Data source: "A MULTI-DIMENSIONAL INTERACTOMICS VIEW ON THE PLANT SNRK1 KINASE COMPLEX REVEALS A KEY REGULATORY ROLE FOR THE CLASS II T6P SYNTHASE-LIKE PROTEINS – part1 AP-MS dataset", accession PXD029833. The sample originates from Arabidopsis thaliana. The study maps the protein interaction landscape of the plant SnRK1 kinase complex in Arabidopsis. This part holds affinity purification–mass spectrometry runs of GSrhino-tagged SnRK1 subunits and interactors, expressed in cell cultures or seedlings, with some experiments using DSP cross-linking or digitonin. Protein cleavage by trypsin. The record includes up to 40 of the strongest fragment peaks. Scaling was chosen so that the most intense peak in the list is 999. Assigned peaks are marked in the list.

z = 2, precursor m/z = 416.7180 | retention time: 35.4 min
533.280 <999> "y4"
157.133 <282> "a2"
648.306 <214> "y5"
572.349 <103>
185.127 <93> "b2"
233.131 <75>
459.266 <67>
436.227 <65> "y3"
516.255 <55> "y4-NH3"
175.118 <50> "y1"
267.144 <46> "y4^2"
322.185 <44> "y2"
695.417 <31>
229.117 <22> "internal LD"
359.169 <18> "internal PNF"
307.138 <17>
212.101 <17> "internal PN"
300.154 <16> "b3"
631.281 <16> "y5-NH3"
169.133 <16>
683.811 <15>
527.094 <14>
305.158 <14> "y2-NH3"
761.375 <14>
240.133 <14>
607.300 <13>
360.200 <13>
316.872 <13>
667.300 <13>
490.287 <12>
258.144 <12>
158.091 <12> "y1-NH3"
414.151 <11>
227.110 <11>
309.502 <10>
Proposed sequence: ALDPNFR (very strong)
Modified residues: none
Calculated monoisotopic mass: 831.4239 Da
Intensity explained: 81%
Bonds covered: 5 of 6
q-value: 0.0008
Neutral mass: 831.421 Da
Cleavage: one end was not made by the enzyme
Residues the ladder does not order: A1-L2